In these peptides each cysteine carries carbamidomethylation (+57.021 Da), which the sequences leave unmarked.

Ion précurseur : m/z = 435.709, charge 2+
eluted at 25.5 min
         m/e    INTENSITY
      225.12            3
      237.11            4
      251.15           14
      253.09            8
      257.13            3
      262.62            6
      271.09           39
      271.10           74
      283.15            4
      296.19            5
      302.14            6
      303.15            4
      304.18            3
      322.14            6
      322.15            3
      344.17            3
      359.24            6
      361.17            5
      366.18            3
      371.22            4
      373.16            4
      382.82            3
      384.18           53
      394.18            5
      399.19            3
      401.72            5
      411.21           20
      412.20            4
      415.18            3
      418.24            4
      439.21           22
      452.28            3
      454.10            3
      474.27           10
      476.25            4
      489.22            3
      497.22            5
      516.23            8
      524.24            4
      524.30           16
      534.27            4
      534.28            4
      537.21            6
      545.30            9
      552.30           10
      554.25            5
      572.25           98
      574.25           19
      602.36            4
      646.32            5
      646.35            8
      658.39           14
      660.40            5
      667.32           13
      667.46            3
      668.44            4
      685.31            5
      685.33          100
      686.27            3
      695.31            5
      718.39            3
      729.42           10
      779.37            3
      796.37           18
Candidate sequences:
1. GQIGMLHD 95%
Chemical formula: C36H59N11O12S
Monoisotopic mass: 869.4065 Da
Protein: Conserved hypothetical cytosolic protein (CCNA_01139, A0A0H3C6K4)
Neutral mass: 869.403 Da
Peptide ends: one end was not made by the enzyme
Order taken from the database: G1-Q2, G4-M5, H7-D8
Annotated peaks: y2-H2O at 253.09 | y2 at 271.10 | y3-H2O at 366.18 | y3 at 384.18 | GMLH internal at 439.21 | y4-H2O at 497.22 | y5-H2O at 554.25 | y5 at 572.25 | y6-H2O at 667.32 | y6 at 685.33 | y7-NH3 at 796.37

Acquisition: This sample is of Caulobacter vibrioides NA1000 origin. The sample: strain: NA1000; medium: PYE. The proteins underwent trypsin digestion. Mass spectrometer: timsTOF Pro.